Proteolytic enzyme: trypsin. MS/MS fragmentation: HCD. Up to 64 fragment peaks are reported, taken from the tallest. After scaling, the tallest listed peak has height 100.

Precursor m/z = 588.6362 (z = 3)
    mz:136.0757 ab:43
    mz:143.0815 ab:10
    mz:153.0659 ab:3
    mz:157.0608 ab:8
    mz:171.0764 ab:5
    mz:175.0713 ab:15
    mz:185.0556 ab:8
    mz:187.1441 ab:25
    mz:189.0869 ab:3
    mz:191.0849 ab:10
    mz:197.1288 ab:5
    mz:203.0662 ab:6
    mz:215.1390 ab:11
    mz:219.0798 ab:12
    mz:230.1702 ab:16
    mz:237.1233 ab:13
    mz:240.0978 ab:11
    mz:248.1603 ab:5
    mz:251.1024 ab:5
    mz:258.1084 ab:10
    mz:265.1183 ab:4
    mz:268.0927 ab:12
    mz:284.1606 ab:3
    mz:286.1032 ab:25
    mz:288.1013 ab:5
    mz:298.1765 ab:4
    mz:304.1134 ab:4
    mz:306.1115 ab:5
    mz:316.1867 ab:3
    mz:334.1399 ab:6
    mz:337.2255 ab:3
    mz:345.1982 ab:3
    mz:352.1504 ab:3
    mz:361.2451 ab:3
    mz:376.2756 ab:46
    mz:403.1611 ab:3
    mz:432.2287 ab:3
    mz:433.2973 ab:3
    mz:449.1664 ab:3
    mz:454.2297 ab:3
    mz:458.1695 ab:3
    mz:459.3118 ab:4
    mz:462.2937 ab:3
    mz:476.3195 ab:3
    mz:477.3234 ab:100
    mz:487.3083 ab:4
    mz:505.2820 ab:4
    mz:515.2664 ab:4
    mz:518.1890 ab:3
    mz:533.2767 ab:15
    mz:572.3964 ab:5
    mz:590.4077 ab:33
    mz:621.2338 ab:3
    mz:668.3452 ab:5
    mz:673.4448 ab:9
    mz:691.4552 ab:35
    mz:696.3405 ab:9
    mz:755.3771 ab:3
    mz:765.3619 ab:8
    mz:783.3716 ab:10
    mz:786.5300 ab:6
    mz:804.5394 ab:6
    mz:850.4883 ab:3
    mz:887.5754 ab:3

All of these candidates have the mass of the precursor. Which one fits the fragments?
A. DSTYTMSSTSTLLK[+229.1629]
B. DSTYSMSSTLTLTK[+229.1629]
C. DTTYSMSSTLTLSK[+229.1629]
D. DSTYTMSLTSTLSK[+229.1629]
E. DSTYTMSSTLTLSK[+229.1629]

Select B (DSTYSMSSTLTLTK[+229.1629]). Matched b and y ions by option: 3 for A, 7 for B, 1 for C, 3 for D and 3 for E.

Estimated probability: 99%
Ion assignments: y1 = 376.2756; y2 = 477.3234; y3 = 590.4077; y4 = 691.4552; y5 = 804.5394; b2 = 203.0662; b3 = 304.1134; y2-H2O = 459.3118; y3-H2O = 572.3964; y4-H2O = 673.4448; y4-H2O++ = 337.2255; y5-H2O = 786.5300; y6-H2O = 887.5754; b2-H2O = 185.0556; b3-H2O = 286.1032; b4-H2O = 449.1664; a2 = 175.0713; int. ST-H2O = 171.0764; int. TL-CO = 187.1441; int. ST = 189.0869; int. SM-CO = 191.0849; int. TL-H2O = 197.1288; int. TL = 215.1390; int. SM = 219.0798; int. TY-CO = 237.1233; int. YS = 251.1024; int. TY = 265.1183; int. SMS-H2O = 288.1013; int. TLT-H2O = 298.1765; int. SMS = 306.1115; int. TLT = 316.1867; int. STY-H2O = 334.1399; int. STY = 352.1504; Imm-Y = 136.0757; whole tag = 230.1702